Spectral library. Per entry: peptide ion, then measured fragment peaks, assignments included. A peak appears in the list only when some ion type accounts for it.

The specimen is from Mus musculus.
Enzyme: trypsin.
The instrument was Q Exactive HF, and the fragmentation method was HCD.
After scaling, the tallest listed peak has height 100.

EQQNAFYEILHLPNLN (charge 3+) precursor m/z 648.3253
101.07 14 imm. Q
102.06 10 a(1)
110.07 19 imm. H
116.03 5 y(1)-NH3
120.08 37 imm. F
133.06 100 y(1)
136.08 46 imm. Y
212.10 18 int(PN)
223.15 6 int(LH-CO)
228.13 3 y(2)-H2O
229.12 5 y(2)-NH3
240.10 23 b(2)-H2O
243.11 7 int(QN)
246.14 8 y(2)
251.15 19 int(LH)
257.12 6 int(QQ)
258.11 8 b(2)
293.11 7 int(YE)
314.15 6 int(QNA)
325.19 10 int(LPN)
364.23 23 int(ILH)
368.16 10 b(3)-H2O
440.21 8 y(4)-NH3
457.24 9 y(4)
462.24 4 int(HLPN)
477.32 9 int(ILHL)
482.20 10 b(4)-H2O
493.28 9 int(EILH)
500.21 3 b(4)
553.23 38 b(5)-H2O
571.25 9 b(5)
700.30 5 b(6)-H2O
718.31 3 b(6)
Confidence: near certain, 99%